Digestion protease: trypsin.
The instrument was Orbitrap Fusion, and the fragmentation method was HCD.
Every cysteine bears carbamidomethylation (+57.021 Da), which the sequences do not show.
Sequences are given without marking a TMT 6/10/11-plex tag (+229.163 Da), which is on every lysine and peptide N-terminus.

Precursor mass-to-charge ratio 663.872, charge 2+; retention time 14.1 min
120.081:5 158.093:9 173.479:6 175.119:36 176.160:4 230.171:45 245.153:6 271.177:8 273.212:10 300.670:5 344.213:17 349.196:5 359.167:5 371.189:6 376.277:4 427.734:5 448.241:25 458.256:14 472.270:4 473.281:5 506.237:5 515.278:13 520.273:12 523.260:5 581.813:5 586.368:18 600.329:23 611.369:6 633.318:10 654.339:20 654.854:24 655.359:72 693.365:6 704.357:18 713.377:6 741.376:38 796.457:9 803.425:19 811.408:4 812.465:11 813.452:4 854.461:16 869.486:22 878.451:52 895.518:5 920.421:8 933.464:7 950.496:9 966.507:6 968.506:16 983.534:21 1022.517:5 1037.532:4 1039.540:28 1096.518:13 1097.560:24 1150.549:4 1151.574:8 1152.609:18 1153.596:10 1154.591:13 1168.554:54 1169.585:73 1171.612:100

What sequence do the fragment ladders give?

Charge 2+ and m/z 663.872 put the neutral mass of the precursor at 1325.729 Da.

The y-ion series, read from the C-terminus, with a start of 19.018 (water plus a proton):
y1 175.119: +156.101 = R
y? 473.281: +298.162 = an unassigned stretch
y? 586.368: +113.087 = L/I
y? 812.465: +226.097 = possibly E + P (order not shown)
y? 869.486: +57.021 = G
y? 983.534: +114.048 = N
The whole peptide (MH+) lies 343.20 above the last y ion, matching N with the terminal +229.16

Start at 1.007 (a proton) and follow the b series from the N-terminus:
b1 344.213: +343.206 = N with the terminal +229.16
b2 458.256: +114.043 = N
b3 515.278: +57.022 = G
b5 741.376: +226.098 = possibly E + P (order not shown)
b6 854.461: +113.085 = L/I
b7 968.506: +114.045 = N
b8 1039.540: +71.034 = A
MH+ less water exceeds the last b ion by 269.19, corresponding to possibly L/I + R (order not shown)

Given the precursor mass, the b ion at 1039.540 and the y ion at 175.119 break bonds that are 113.08 apart: L/I

Result: NNG<226.098>LNALR, incomplete where a mass is shown. Mass does not tell L from I, so L stands for either.

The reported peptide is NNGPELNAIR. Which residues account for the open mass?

Gap 226.098 -> PE (226.095)
Calculated mass 1325.725 Da; observed 1325.729 Da.

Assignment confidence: 0.99
Assigned peaks: 175.119 = y1 | 473.281 = y4 | 586.368 = y5 | 812.465 = y7 | 869.486 = y8 | 983.534 = y9 | 344.213 = b1 | 458.256 = b2 | 515.278 = b3 | 741.376 = b5 | 854.461 = b6 | 968.506 = b7 | 1039.540 = b8 | 158.093 = y1-NH3 | 271.177 = y2-NH3 | 966.507 = y9-NH3 | 950.496 = b7-H2O | 1022.517 = b8-NH3 | 713.377 = a5 | 655.359 = p-NH3 2+ | 230.171 = tag ion